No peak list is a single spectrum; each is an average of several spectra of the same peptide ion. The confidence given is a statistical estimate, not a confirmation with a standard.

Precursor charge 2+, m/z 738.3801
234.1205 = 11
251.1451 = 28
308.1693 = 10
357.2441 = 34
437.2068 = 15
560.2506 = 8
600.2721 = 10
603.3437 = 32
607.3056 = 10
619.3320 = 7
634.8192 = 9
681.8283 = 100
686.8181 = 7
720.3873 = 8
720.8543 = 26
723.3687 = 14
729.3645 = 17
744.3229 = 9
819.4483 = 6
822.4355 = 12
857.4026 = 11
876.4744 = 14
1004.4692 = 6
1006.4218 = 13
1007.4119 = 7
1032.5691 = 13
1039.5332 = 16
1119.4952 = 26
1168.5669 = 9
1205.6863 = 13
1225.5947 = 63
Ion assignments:
y3 357.2441
y5 619.3320
y7 819.4483
y8 876.4744
y9 1039.5332
y10 1168.5669
y11 1225.5947
y12++ 681.8283
b2 251.1451
b3 308.1693
b4 437.2068
b5 600.2721
b7 744.3229
b8 857.4026
b9 1004.4692
b10 1119.4952
b10++ 560.2506
parent-H2O++ 729.3645
Best hit: IHGEYGSLFDPIK
ID confidence: confident
Other contenders: nothing close
Mods: none
Theoretical neutral mass: 1474.7456 Da
Bond coverage: 10 of 12

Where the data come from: The sample comes from Zea mays. Peptides were fragmented with CID.